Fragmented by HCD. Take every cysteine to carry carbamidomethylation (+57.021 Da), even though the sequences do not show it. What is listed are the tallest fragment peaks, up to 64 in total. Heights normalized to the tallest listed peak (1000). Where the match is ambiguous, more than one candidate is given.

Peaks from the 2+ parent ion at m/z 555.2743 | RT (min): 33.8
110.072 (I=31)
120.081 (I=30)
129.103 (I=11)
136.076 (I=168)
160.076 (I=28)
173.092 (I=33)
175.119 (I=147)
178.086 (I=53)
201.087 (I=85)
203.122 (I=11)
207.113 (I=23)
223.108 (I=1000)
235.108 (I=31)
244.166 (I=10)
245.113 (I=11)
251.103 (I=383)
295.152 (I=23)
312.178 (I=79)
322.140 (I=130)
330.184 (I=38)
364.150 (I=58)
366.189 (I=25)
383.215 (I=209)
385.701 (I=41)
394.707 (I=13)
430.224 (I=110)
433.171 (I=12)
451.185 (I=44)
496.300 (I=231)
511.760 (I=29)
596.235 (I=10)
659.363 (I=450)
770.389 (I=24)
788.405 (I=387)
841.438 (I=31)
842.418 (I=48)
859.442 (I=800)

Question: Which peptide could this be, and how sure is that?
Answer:
- SYAEYLAHR (confidence 99%)

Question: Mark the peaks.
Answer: 175.119 is y(1) | 312.178 is y(2) | 383.215 is y(3) | 496.300 is y(4) | 659.363 is y(5) | 330.184 is y(5)^2 | 788.405 is y(6) | 394.707 is y(6)^2 | 859.442 is y(7) | 430.224 is y(7)^2 | 511.760 is y(8)^2 | 251.103 is b(2) | 322.140 is b(3) | 451.185 is b(4) | 295.152 is y(2)-NH3 | 366.189 is y(3)-NH3 | 770.389 is y(6)-H2O | 385.701 is y(6)-H2O^2 | 841.438 is y(7)-H2O | 842.418 is y(7)-NH3 | 433.171 is b(4)-H2O | 596.235 is b(5)-H2O | 223.108 is a(2) | 173.092 is internal AE-CO | 201.087 is internal AE | 207.113 is internal YA-CO | 235.108 is internal YA | 364.150 is internal YAE | 110.072 is Imm-H | 136.076 is Imm-Y

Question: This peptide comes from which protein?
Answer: Nuclear protein AMMECR1 (AMMECR1, Q9Y4X0), residues 305 to 313.

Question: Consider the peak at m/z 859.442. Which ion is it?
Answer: m/z 859.442 is labelled y(7), which refers to the last 7 residues (AEYLAHR), charge 1+.

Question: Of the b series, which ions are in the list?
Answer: b2, b3 and b4.

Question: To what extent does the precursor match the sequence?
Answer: The theoretical value, m/z 555.2724, yields a relative error of +3.5 ppm.